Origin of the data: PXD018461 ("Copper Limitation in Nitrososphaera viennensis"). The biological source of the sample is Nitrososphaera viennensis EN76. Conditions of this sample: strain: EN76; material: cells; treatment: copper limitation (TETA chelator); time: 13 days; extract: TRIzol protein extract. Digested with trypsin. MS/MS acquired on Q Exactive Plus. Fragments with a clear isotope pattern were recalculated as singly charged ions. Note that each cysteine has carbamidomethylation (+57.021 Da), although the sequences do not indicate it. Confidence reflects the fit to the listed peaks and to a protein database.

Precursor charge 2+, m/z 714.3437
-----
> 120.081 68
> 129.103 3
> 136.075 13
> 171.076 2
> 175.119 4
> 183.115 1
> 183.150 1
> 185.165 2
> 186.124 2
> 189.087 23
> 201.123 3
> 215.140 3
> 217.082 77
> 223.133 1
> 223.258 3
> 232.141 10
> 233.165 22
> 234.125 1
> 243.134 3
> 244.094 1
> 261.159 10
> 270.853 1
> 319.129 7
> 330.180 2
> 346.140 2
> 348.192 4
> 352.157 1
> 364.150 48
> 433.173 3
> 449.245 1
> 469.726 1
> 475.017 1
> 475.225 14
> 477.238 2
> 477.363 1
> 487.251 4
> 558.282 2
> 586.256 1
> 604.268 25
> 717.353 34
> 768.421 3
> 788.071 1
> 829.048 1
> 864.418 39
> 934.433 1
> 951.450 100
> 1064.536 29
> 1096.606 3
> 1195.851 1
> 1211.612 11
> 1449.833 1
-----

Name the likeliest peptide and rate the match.
- SEFLSFLENEGR [0.99]

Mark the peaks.
120.081 -> imm F | 175.119 -> y1 | 183.115 -> int(LS-H2O) | 189.087 -> a2 | 201.123 -> int(LS) | 215.140 -> int(LE-CO) | 217.082 -> b2 | 232.141 -> y2 | 233.165 -> int(FL-CO) | 243.134 -> int(LE) | 244.094 -> int(EN) | 261.159 -> int(FL) | 330.180 -> int(FLS-H2O) | 346.140 -> b3-H2O | 348.192 -> int(FLS) | 364.150 -> b3 | 475.225 -> y4 | 477.238 -> b4 | 586.256 -> y5-H2O | 604.268 -> y5 | 717.353 -> y6 | 864.418 -> y7 | 934.433 -> y8-NH3 | 951.450 -> y8 | 1064.536 -> y9 | 1211.612 -> y10

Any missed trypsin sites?
There are none.

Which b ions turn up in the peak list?
b2, b3 and b4.

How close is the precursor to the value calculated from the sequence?
The computed m/z is 714.3437; the error is therefore 0.0 ppm.

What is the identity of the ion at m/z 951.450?
Peak at m/z 951.450, assigned y8: the last 8 residues (SFLENEGR), charge 1+.